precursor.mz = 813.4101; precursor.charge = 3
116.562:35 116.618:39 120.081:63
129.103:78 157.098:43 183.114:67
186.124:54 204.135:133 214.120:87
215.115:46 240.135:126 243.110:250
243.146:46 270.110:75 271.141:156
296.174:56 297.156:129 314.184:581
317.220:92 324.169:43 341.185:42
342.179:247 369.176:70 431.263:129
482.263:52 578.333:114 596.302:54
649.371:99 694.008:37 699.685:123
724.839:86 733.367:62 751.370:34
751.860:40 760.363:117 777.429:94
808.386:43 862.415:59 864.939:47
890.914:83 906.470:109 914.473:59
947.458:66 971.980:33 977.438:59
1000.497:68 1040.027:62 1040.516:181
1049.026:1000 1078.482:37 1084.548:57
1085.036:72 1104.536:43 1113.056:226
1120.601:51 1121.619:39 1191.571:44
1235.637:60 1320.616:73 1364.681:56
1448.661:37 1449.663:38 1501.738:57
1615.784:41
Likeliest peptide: GGVGAPGDVLNHEDTLEQAFNIGK
Est. probability: 0.99
Competing matches: none in contention
Modifications: none
Molecular formula: C105H164N30O37
Explained intensity: 70%
Bonds covered: 19 of 23
Protein match: Iron-sulfur flavoprotein-related (MMP0500, Q6LZX3)
Observed mass: 2437.208 Da
Stretches of unproven order: G1-V3, T15-L16, G23-K24
Marked peaks: 204.135 (y(2)), 317.220 (y(3)), 431.263 (y(4)), 578.333 (y(5)), 649.371 (y(6)), 777.429 (y(7)), 906.470 (y(8)), 1120.601 (y(10)), 1235.637 (y(11)), 1364.681 (y(12)), 1501.738 (y(13)), 751.370 (y(13)^2), 1615.784 (y(14)), 808.386 (y(14)^2), 864.939 (y(15)^2), 914.473 (y(16)^2), 971.980 (y(17)^2), 1000.497 (y(18)^2), 1049.026 (y(19)^2), 1084.548 (y(20)^2), 1113.056 (y(21)^2), 214.120 (b(3)), 271.141 (b(4)), 342.179 (b(5)), 129.103 (y(1)-18), 1040.027 (y(19)-18^2), 1040.516 (y(19)-17^2), 1104.536 (y(21)-17^2), 324.169 (b(5)-18), 186.124 (a(3)), 243.146 (a(4)), 314.184 (a(5)), 157.098 (internal GV), 270.110 (internal PGD), 369.176 (internal PGDV), 482.263 (internal PGDVL), 120.081 (F immonium)

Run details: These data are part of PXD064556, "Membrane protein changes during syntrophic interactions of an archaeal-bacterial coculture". Species listed for the study: Nitratidesulfovibrio vulgaris str. Hildenborough and Methanococcus maripaludis S2. The sample: material: whole cells; medium: CCMA medium, anaerobic, 37 °C; time: stationary phase. Cleavage enzyme: trypsin. The peptide ions were fragmented by HCD; the mass spectrometer was Orbitrap Exploris 480.